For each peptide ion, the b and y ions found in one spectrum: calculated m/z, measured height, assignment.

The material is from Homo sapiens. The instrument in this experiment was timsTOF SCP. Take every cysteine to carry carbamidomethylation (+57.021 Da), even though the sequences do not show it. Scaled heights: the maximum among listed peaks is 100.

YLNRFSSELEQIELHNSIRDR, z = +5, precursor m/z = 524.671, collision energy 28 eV
274.153: 42 b4^2+;
290.146: 34 y2;
380.707: 18 y6^2+;
391.203: 5 b6^2+;
449.236: 43 y7^2+;
499.241: 15 b8^2+;
505.778: 59 y8^2+;
547.299: 67 b4;
570.299: 100 y9^2+;
626.841: 98 y10^2+;
690.871: 44 y11^2+;
694.367: 5 b5;
755.392: 49 y12^2+;
760.406: 11 y6;
781.399: 45 b6;
868.431: 12 b7;
897.465: 10 y7;
963.487: 14 y16^2+;
997.474: 24 b8

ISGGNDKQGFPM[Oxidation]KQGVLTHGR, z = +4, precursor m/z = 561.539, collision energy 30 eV
232.140: 62 y2;
341.703: 81 y6^2+;
369.199: 73 y3;
470.247: 83 y4;
544.236: 47 b6;
583.331: 59 y5;
620.335: 86 y11^2+;
682.399: 21 y6;
722.380: 100 y13^2+;
739.421: 71 y7;
786.409: 59 y14^2+;
850.457: 77 y15^2+;
857.411: 48 b9;
867.480: 42 y8;
995.574: 10 y9;
1004.480: 38 b10

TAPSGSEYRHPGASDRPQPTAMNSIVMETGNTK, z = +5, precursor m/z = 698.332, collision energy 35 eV
248.160: 26 y2;
362.203: 85 y3;
390.681: 82 y7^2+;
414.198: 31 b5;
419.225: 41 y4;
501.230: 36 b6;
520.273: 100 y5;
540.274: 8 y10^2+;
649.315: 15 y6;
662.815: 18 y12^2+;
780.356: 55 y7;
835.388: 24 b16^2+;
861.413: 16 y16^2+;
879.424: 40 y8;
947.943: 24 b18^2+;
996.470: 36 b19^2+

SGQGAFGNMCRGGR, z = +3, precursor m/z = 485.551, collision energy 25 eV
273.119: 16 b3;
289.162: 21 y3;
303.150: 15 y5^2+;
330.141: 17 b4;
368.671: 21 y6^2+;
425.692: 19 y7^2+;
454.203: 37 y8^2+;
527.737: 32 y9^2+;
563.256: 19 y10^2+;
583.745: 12 b11^2+;
591.766: 100 y11^2+;
655.796: 22 y12^2+;
684.306: 9 y13^2+;
719.311: 5 b8;
850.377: 13 y7;
907.398: 9 y8

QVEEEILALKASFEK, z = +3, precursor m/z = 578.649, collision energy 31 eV
355.198: 84 y6^2+;
357.177: 39 b3;
423.224: 43 y3;
447.258: 40 y8^2+;
486.219: 68 b4;
503.800: 41 y9^2+;
510.256: 48 y4;
581.293: 28 y5;
624.864: 37 y11^2+;
656.361: 55 b12^2+;
689.385: 100 y12^2+;
709.388: 97 y6;
728.346: 22 b6;
753.906: 40 y13^2+;
803.440: 39 y14^2+;
822.472: 33 y7;
893.509: 24 y8;
1006.593: 7 y9

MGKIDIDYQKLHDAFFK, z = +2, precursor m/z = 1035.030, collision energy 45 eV
294.181: 100 y2;
317.164: 67 b3;
430.248: 48 b4;
441.250: 57 y3;
545.275: 90 b5;
627.314: 33 y5;
658.359: 52 b6;
764.373: 62 y6;
877.457: 87 y7

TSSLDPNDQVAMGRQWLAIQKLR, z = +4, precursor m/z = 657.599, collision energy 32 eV
416.298: 20 y3;
504.230: 63 b5;
544.357: 36 y4;
601.283: 8 b6;
657.441: 34 y5;
684.915: 25 y11^2+;
715.326: 28 b7;
728.478: 50 y6;
750.435: 86 y12^2+;
785.954: 100 y13^2+;
835.488: 8 y14^2+;
841.562: 18 y7;
899.517: 34 y15^2+;
957.031: 36 y16^2+;
1014.052: 60 y17^2+